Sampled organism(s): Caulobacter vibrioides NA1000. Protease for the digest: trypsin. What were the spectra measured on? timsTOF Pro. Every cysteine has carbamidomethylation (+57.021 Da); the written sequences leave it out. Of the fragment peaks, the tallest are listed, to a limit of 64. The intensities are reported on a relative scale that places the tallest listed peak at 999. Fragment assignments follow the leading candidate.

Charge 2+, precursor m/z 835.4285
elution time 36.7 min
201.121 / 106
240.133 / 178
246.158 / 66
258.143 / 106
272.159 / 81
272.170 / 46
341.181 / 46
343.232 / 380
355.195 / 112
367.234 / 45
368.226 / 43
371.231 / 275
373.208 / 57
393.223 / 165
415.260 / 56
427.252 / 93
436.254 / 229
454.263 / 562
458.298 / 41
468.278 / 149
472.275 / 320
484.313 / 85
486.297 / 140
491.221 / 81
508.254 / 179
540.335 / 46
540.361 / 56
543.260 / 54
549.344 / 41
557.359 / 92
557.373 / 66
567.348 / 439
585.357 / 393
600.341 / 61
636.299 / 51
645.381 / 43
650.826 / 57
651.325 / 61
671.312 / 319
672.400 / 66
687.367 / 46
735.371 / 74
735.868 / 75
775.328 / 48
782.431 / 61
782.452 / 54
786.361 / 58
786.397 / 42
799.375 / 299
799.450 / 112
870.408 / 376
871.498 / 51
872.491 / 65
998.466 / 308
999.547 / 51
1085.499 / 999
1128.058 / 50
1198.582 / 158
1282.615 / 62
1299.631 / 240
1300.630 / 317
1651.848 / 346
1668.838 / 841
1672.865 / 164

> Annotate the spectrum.
y(2) 246.16
y(3) 393.22
y(4) 508.25
y(5) 671.31
y(6) 799.38
y(7) 870.41
y(8) 998.47
y(9) 1085.50
y(9)++ 543.26
y(10) 1198.58
y(11) 1299.63
y(13)++ 735.37
b(2) 201.12
b(3) 258.14
b(4) 371.23
b(5) 472.28
b(6) 585.36
b(7) 672.40
b(9) 871.50
b(10) 999.55
y(4)-NH3 491.22
y(11)-NH3 1282.62
b(3)-H2O 240.13
b(5)-H2O 454.26
b(6)-H2O 567.35
b(8)-H2O 782.43
a(4) 343.23
internal TGI 272.16
internal TGIT 373.21
y(13)++ M+1 735.87
y(11) M+1 1300.63

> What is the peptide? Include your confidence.
VTGITISQAQYDFAR
Reliability: secure

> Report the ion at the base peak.
The peak at m/z 1085.499 belongs to y(9), i.e. the last 9 residues (SQAQYDFAR), charge 1+.

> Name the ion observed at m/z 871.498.
m/z 871.498, ion b(9), the first 9 residues (VTGITISQA), charge 1+.